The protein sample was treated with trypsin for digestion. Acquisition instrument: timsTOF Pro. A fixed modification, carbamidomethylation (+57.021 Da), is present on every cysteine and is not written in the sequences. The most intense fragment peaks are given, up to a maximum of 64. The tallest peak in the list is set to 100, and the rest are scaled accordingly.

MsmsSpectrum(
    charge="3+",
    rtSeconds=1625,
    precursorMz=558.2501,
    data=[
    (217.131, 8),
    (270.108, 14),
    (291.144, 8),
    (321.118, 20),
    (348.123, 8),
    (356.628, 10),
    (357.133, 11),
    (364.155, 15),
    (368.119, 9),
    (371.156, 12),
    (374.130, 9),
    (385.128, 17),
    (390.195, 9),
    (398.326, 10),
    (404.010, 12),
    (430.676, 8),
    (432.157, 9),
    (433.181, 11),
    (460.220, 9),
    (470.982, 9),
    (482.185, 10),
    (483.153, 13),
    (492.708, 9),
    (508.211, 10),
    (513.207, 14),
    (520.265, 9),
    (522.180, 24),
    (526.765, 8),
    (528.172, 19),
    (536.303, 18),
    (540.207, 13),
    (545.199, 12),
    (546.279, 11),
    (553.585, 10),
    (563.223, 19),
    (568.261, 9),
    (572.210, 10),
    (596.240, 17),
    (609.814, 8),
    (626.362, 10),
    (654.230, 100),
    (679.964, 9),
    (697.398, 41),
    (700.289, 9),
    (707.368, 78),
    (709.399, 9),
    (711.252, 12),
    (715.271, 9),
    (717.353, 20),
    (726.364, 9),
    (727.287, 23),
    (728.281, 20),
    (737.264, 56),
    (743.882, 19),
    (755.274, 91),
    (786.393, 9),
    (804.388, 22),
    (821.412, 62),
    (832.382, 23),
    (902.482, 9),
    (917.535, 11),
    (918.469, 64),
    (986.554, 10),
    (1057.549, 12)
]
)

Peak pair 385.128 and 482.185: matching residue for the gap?
The gap equals 97.057 and corresponds to proline (P), which has a residue mass of 97.053.

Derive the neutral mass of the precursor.
Multiplying (m/z − 1.00728) by 3 gives a neutral mass of 1671.728 Da.

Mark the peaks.
mz,ion
536.303,y4
707.368,y6 +GN
821.412,y7 +N
918.469,y8 +P
385.128,b3 +CSH
482.185,b4 +P
270.108,b5++ +G
654.230,b6 +D
755.274,b7 +T
804.388,y7-NH3
737.264,b7-H2O
357.133,a3
371.156,PGDT internal
433.181,NGNF internal

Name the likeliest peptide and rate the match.
CSHPGDTPNGNFELK - 0.99